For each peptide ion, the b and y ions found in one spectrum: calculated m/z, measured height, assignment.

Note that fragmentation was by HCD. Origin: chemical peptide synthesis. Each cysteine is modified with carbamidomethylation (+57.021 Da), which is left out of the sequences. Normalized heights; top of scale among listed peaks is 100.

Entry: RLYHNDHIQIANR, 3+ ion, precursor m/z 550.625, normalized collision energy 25
(175.119,9%) y1
(285.661,2%) b4²⁺
(289.162,4%) y2
(342.682,4%) b5²⁺
(357.716,8%) y6²⁺
(360.199,15%) y3
(400.196,24%) b6²⁺
(426.246,43%) y7²⁺
(433.256,2%) b3
(468.725,100%) b7²⁺
(473.283,29%) y4
(483.759,7%) y8²⁺
(525.267,58%) b8²⁺
(540.781,12%) y9²⁺
(570.315,7%) b4
(589.297,34%) b9²⁺
(601.342,99%) y5
(609.310,4%) y10²⁺
(645.839,15%) b10²⁺
(681.357,9%) b11²⁺
(684.358,6%) b5
(690.842,2%) y11²⁺
(714.426,38%) y6
(738.379,6%) b12²⁺
(747.384,7%) y12²⁺
(799.385,29%) b6
(851.485,13%) y7
(936.443,13%) b7
(966.512,2%) y8

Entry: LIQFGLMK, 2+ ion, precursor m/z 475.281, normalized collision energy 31
(147.113,32%) y1
(227.175,24%) b2
(278.153,35%) y2
(355.234,4%) b3
(362.197,3%) y6²⁺
(391.237,10%) y3
(448.259,38%) y4
(595.327,59%) y5
(723.386,100%) y6
(836.470,34%) y7

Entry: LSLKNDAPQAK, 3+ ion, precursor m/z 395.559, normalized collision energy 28
(147.113,7%) y1
(201.123,20%) b2
(218.150,15%) y2
(222.134,19%) y4²⁺
(315.166,4%) y6²⁺
(336.190,10%) b6²⁺
(346.208,6%) y3
(436.235,47%) y8²⁺
(443.261,100%) y4
(484.264,2%) b9²⁺
(492.777,17%) y9²⁺
(514.298,25%) y5
(536.293,66%) y10²⁺
(556.345,3%) b5
(629.325,23%) y6
(671.372,24%) b6
(742.409,3%) b7
(743.368,47%) y7
(871.463,13%) y8

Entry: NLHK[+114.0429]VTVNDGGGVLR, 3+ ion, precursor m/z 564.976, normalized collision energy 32
(175.119,13%) y1
(228.134,4%) b2
(288.203,9%) y2
(353.703,2%) b5²⁺
(365.193,19%) b3
(387.271,5%) y3
(404.227,6%) b6²⁺
(444.293,13%) y4
(453.761,3%) b7²⁺
(501.314,29%) y5
(558.336,100%) y6
(568.296,2%) b9²⁺
(607.331,8%) b4
(664.868,1%) y12²⁺
(673.363,65%) y7
(706.399,12%) b5
(733.397,12%) y13²⁺
(787.406,71%) y8
(789.939,1%) y14²⁺
(807.447,10%) b6
(886.474,11%) y9
(906.516,6%) b7
(987.522,10%) y10
(1086.590,4%) y11

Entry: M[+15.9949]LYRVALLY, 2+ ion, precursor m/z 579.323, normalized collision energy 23
(182.081,34%) y1
(261.127,3%) b2
(295.165,30%) y2
(375.702,15%) b6²⁺
(408.249,3%) y3
(432.244,45%) b7²⁺
(488.786,31%) b8²⁺
(580.291,2%) b4
(679.360,3%) b5
(734.456,2%) y6
(750.397,22%) b6
(863.481,100%) b7
(897.519,7%) y7
(976.565,42%) b8

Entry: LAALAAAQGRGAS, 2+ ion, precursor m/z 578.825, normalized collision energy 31
(106.050,3%) y1
(177.087,3%) y2
(185.128,57%) b2
(256.166,100%) b3
(323.667,1%) y7²⁺
(359.186,3%) y8²⁺
(369.250,15%) b4
(390.210,2%) y4
(394.704,3%) y9²⁺
(440.287,11%) b5
(447.231,21%) y5
(451.246,3%) y10²⁺
(486.765,1%) y11²⁺
(490.785,3%) b11²⁺
(511.324,7%) b6
(526.304,2%) b12²⁺
(575.290,24%) y6
(582.361,3%) b7
(646.327,49%) y7
(717.364,77%) y8
(788.401,86%) y9
(901.485,20%) y10
(923.542,2%) b10
(972.522,21%) y11
(1043.559,6%) y12

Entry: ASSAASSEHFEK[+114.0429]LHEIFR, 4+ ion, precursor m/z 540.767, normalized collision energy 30
(159.076,49%) b2
(175.119,7%) y1
(246.108,5%) b3
(317.146,3%) b4
(322.187,3%) y2
(351.190,9%) y5²⁺
(407.732,2%) y6²⁺
(435.271,7%) y3
(490.593,9%) y10³⁺
(528.801,5%) y7²⁺
(533.607,1%) y11³⁺
(562.618,12%) y12³⁺
(564.314,13%) y4
(591.629,57%) y13³⁺
(593.322,5%) y8²⁺
(615.308,100%) y14³⁺
(638.987,58%) y15³⁺
(662.650,7%) b17³⁺
(666.857,18%) y9²⁺
(667.997,67%) y16³⁺
(697.008,20%) y17³⁺
(701.373,19%) y5
(735.386,29%) y10²⁺
(799.907,9%) y11²⁺
(814.457,5%) y6
(843.423,21%) y12²⁺
(886.939,40%) y13²⁺
(922.458,33%) y14²⁺
(957.977,7%) y15²⁺
(1056.595,2%) y7
(1185.637,2%) y8
(1332.706,2%) y9

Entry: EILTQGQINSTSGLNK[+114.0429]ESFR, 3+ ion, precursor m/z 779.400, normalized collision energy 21
(243.134,21%) b2
(356.218,8%) b3
(457.266,8%) b4
(585.324,6%) b5
(626.818,4%) y10²⁺
(670.334,13%) y11²⁺
(727.355,19%) y12²⁺
(783.897,19%) y13²⁺
(847.926,11%) y14²⁺
(876.437,100%) y15²⁺
(894.443,6%) y6
(940.466,47%) y16²⁺
(990.990,74%) y17²⁺
(1047.532,43%) y18²⁺
(1151.580,8%) y9

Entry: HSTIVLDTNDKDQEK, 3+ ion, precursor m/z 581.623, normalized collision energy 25
(147.113,12%) y1
(225.098,29%) b2
(324.172,12%) y5²⁺
(404.214,12%) y3
(439.230,12%) b4
(489.230,100%) y8²⁺
(519.241,12%) y4
(538.298,35%) b5
(546.744,12%) y9²⁺
(603.286,12%) y10²⁺
(647.336,6%) y5
(651.382,18%) b6
(652.820,12%) y11²⁺
(670.328,24%) b12²⁺
(709.362,12%) y12²⁺
(759.886,53%) y13²⁺
(762.363,12%) y6
(766.409,41%) b7
(798.879,12%) b14²⁺
(803.402,82%) y14²⁺
(876.406,12%) y7
(977.453,6%) y8
(1092.480,12%) y9
(1096.527,6%) b10

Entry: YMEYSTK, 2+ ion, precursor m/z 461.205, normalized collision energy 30
(147.113,18%) y1
(248.160,18%) y2
(295.111,13%) b2
(335.193,31%) y3
(424.154,6%) b3
(498.256,34%) y4
(627.298,100%) y5
(758.339,93%) y6

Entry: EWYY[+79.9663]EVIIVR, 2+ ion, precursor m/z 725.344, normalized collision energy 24
(175.119,21%) y1
(274.187,22%) y2
(316.129,7%) b2
(387.271,54%) y3
(500.355,27%) y4
(567.783,100%) y8²⁺
(599.424,8%) y5
(660.823,7%) y9²⁺
(728.466,24%) y6
(971.496,38%) y7
(1134.559,32%) y8